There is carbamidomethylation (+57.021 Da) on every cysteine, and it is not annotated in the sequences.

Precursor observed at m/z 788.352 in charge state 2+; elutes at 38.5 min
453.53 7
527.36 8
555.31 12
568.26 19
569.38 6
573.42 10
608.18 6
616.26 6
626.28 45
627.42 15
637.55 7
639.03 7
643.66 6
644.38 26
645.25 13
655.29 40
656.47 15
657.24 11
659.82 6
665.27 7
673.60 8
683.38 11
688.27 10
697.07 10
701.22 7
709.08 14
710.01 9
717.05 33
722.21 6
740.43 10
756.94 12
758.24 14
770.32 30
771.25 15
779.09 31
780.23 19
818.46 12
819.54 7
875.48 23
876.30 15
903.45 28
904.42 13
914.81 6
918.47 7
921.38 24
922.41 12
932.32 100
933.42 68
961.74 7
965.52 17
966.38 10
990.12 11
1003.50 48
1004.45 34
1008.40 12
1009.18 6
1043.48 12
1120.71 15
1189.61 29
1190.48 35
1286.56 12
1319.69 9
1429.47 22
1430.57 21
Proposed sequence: GTVEWAGGYSDYE(+14.02)K (confidence 85%)
Modified residues: methylation on E13 | Bonds covered: 10 of 13 | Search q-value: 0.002 | Observed mass: 1574.689 Da
Matched peaks:
b5-18	555.31
y4	568.26
y4 13C	569.38
b5	573.42
a6	616.26
b6-18	626.28
b6-18 13C	627.42
b6	644.38
b6 13C	645.25
y5	655.29
y5 13C	656.47
y11^2	659.82
b7-18	683.38
b7	701.22
b8-18	740.43
b8	758.24
prec-18^2	779.09
y6	818.46
y6 13C	819.54
y7	875.48
y7 13C	876.30
b9-18	903.45
b9-18 13C	904.42
b9	921.38
b9 13C	922.41
y8	932.32
y8 13C	933.42
y9	1003.50
y9 13C	1004.45
b10	1008.40
y10	1189.61
b12	1286.56
b13	1429.47
b13 13C	1430.57

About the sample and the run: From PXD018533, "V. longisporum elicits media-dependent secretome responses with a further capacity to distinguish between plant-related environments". Species of origin: Verticillium longisporum. Recorded for this sample: strain: Vl43; material: culture supernatant (exoproteome); medium: simulated xylem medium; time: 4 days in test medium after 4 days pre-culture. The peptides come from proteins digested with trypsin. MS2 spectra: CID, acquired on LTQ Orbitrap Velos. Fragment m/z values are accurate only to about 0.5.